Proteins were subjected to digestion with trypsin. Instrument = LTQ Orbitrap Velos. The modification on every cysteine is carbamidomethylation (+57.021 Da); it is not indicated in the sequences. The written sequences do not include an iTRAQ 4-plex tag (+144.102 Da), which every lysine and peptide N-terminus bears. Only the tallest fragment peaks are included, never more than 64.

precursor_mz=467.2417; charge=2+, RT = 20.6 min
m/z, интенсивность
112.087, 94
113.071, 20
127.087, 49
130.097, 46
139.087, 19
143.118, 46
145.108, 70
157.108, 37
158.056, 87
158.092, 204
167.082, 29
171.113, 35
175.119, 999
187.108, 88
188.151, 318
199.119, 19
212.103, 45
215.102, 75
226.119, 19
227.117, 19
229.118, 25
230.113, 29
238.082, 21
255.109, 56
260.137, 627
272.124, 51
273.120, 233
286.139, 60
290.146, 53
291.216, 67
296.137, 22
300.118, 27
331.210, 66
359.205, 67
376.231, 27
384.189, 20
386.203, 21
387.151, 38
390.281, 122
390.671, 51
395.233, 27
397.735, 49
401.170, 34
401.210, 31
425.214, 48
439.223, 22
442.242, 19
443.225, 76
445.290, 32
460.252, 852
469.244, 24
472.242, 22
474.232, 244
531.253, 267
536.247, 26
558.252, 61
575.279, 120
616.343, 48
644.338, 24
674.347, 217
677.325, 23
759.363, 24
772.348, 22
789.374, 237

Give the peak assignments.
y(1) +R = 175.119; y(2) +D = 290.146; y(4) +GL = 460.252; y(5) +D = 575.279; y(6) +V = 674.347; b(1) +D = 260.137; b(2) +V = 359.205; b(3) +D = 474.232; b(4) +G = 531.253; b(5) +L = 644.338; b(6) +D = 759.363; y(1)-H2O = 157.108; y(1)-NH3 = 158.092; y(2)-NH3 = 273.120; y(3)-NH3 = 386.203; y(4)-H2O = 442.242; y(4)-NH3 = 443.225; y(5)-NH3 = 558.252; a(2) = 331.210; a(5) = 616.343; internal GL-CO = 143.118; internal GL = 171.113; internal VD-CO = 187.108; internal VD = 215.102; internal LD = 229.118; internal VDG = 272.124; internal DGL = 286.139; internal DGLD = 401.170; imm R-NH3 = 112.087; intact tag = 145.108

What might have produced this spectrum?
* DVDGLDR, 99%

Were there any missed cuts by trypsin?
None were missed.

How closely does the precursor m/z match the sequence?
That is an error of +0.4 ppm, since the calculated m/z is 467.2415.